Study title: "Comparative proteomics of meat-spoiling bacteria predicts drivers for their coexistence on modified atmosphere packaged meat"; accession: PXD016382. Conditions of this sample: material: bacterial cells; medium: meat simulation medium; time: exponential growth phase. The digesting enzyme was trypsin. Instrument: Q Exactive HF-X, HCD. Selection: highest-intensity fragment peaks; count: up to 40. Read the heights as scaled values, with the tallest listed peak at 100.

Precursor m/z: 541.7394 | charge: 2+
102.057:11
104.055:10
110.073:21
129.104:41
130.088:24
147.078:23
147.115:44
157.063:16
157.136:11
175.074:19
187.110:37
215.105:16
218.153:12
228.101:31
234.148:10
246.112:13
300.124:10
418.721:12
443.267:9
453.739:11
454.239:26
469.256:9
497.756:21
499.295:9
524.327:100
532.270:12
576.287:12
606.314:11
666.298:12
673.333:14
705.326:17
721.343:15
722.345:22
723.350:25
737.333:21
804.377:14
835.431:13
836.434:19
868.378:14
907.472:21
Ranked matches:
  DVMAM(+15.99)ENTR (prob. 0.90)
Elemental formula: C41H71N13O17S2
Theoretical neutral mass: 1081.4532 Da
Explained intensity: 14%
Cleavages seen: 3 of 8
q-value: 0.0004
Neutral mass: 1081.464 Da
Labelled peaks: immonium M at 104.055 | a2 at 187.110 | b2 at 215.105 | y5 at 666.298 | y6 at 737.333 | y7 at 868.378